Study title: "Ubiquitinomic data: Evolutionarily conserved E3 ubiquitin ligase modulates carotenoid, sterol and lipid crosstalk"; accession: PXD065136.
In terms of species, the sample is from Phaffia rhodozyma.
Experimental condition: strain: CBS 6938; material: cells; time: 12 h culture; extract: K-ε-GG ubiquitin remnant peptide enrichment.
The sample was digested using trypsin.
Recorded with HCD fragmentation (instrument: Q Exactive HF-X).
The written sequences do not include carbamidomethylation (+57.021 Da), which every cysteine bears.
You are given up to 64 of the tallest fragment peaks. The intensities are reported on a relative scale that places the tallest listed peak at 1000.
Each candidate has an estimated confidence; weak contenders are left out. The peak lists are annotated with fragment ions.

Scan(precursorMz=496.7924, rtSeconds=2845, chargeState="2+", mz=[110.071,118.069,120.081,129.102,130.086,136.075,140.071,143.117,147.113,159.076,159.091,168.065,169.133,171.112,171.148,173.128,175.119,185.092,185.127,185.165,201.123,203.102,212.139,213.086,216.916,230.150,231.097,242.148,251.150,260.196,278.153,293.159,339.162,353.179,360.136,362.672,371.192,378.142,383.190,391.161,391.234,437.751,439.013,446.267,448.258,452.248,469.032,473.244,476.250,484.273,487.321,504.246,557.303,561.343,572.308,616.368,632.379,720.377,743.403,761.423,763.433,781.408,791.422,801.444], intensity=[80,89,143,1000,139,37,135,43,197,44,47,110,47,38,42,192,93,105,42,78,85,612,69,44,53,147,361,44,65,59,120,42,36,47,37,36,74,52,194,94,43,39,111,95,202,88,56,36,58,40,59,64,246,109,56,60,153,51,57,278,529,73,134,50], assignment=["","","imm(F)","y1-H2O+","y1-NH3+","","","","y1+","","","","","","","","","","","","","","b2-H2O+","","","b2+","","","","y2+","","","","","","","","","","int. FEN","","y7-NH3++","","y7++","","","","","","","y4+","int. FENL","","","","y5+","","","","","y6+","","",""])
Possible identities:
* TKFENLLK, almost certain, 99%
Modifications: none | Formula: C46H77N11O13 | Theoretical neutral mass: 991.5702 Da | Precursor error: +0.0 ppm | Intensity explained: 35% | Bonds covered: 6 of 7 | Protein match: 3'-5' exonuclease (A0A0F7SN75) | Species: Phaffia rhodozyma
Probable second peptide in the scan: TEEAIGLMK, charge 2, m/z 496.26; its peaks: b2+ 231.097, y2+ 278.153, b3+ 360.136, y3+ 391.234, y4+ 448.258, y5+ 561.343, y6+ 632.379, y7+ 761.423